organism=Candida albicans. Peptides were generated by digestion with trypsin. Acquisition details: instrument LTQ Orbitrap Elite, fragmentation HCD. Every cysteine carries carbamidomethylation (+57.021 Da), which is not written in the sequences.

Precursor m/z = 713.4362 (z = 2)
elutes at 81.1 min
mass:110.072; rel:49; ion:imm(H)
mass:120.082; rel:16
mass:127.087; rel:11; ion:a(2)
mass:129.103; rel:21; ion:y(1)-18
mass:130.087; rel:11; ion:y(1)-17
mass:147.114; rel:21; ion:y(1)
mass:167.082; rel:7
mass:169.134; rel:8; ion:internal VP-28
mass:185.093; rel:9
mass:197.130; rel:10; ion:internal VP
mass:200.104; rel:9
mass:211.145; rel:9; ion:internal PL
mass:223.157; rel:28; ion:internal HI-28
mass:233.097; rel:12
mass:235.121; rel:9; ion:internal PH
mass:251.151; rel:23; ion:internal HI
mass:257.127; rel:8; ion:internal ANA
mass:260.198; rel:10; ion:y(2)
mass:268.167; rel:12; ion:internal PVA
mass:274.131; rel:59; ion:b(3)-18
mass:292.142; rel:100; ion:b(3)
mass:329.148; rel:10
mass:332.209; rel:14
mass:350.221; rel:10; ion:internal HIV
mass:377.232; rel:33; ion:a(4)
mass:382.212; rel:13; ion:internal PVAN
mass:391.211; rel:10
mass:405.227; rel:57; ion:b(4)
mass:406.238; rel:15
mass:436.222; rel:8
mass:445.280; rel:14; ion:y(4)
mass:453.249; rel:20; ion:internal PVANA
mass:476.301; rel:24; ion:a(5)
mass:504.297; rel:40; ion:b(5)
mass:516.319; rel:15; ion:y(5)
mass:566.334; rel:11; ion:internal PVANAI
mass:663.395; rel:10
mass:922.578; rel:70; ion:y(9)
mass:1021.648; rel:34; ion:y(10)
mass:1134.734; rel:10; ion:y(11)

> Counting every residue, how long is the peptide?
14 residues in total.

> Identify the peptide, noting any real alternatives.
GPHIVPLPVANAIK
ID confidence: 0.99